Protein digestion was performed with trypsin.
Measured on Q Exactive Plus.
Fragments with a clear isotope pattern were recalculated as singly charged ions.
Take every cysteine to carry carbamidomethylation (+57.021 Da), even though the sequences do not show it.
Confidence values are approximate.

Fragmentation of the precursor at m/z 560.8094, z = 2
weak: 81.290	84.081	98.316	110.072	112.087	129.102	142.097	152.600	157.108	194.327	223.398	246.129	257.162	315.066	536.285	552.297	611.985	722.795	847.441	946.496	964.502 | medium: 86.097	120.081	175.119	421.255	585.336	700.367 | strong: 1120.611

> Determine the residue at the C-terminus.
Arginine, symbol R.

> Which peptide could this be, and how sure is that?
RISLDDFVR
Confidence: high

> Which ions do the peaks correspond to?
86.097 (L/I immonium), 112.087 (R-NH3 immonium), 120.081 (F immonium), 157.108 (y1-H2O), 175.119 (y1), 257.162 (y2-NH3), 421.255 (y3), 536.285 (y4), 552.297 (precursor-NH3^2+), 585.336 (b5), 700.367 (b6), 847.441 (b7), 946.496 (b8), 964.502 (y8), 1120.611 (precursor)

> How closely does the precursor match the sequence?
The calculated m/z comes out at 560.8091, for an error of +0.5 ppm.